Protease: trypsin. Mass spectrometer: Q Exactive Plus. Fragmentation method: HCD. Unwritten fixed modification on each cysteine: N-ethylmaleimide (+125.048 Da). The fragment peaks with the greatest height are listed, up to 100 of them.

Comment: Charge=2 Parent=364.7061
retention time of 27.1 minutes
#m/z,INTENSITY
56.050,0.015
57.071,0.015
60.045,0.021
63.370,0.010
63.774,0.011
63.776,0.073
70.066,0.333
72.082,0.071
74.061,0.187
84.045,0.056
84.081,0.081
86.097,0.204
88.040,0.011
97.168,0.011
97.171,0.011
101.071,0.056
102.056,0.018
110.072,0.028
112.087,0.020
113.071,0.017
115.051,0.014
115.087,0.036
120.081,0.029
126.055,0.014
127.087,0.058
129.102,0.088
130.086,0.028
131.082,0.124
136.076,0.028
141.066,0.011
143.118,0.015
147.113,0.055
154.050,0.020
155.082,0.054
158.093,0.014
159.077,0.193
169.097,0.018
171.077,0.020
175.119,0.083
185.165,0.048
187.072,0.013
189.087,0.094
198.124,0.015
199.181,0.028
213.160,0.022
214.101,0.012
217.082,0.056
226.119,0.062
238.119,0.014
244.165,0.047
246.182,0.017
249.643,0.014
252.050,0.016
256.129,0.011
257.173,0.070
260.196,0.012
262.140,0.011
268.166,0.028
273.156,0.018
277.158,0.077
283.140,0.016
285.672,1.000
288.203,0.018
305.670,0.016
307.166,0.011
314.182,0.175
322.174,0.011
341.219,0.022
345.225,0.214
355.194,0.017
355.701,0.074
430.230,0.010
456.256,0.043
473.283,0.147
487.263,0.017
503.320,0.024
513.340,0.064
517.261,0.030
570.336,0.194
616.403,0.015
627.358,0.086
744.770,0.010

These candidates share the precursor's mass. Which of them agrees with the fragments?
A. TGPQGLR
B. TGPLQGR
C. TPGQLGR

Candidate A.

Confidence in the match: secure
Annotation: y5(2+) 285.672, imm P 70.066, y3 345.225, imm L/I 86.097, y5 570.336, b2 159.077, a1 74.061, y6(2+) 314.182, y4 473.283, a2 131.082, y6 627.358, y1 175.119, y5-NH3(2+) 277.158, precursor-H2O(2+) 355.701, internal PQ 226.119, internal GP-CO 127.087, imm Q-NH3 84.045, imm Q 101.071, internal GP 155.082, y4-NH3 456.256, imm R-NH3 112.087, y2 288.203, y6-NH3(2+) 305.670, internal GPQ 283.140, internal PQ-CO 198.124, y1-NH3 158.093, b3-H2O 238.119, b2-H2O 141.066, b3 256.129